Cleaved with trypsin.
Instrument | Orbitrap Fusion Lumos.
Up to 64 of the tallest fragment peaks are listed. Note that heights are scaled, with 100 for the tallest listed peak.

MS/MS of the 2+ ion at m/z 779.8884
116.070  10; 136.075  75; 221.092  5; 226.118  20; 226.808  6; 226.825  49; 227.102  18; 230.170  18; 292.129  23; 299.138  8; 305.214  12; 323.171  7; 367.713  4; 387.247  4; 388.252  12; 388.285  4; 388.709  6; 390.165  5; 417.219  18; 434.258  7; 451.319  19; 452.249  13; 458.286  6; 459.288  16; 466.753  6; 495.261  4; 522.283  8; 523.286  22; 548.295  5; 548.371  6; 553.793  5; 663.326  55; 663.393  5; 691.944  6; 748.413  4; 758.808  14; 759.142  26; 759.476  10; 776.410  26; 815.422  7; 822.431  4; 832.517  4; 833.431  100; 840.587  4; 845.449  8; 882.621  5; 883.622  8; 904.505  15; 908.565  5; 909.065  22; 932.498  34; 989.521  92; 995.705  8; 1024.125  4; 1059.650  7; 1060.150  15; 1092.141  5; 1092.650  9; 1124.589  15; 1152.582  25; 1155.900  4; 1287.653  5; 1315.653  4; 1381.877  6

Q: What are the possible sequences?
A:
1) [+304.2071]-ENDLGVGYYQP (high)

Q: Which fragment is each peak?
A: y1 = 116.070, Imm-Y = 136.075, internal-GY = 221.092, y2-18 = 226.118, y2-17 = 227.102, internal-YQ = 292.129, cleaved tag = 305.214, y3-17 = 390.165, b1 = 434.258, b2 = 548.295, b3 = 663.326, a4 = 748.413, b4 = 776.410, b5-18 = 815.422, b5 = 833.431, a6 = 904.505, b6 = 932.498, b7 = 989.521, a8 = 1124.589, b8 = 1152.582, a9 = 1287.653, b9 = 1315.653

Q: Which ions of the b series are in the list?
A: b1, b2, b3, b4, b5, b6, b7, b8 and b9.

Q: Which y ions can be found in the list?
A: y1.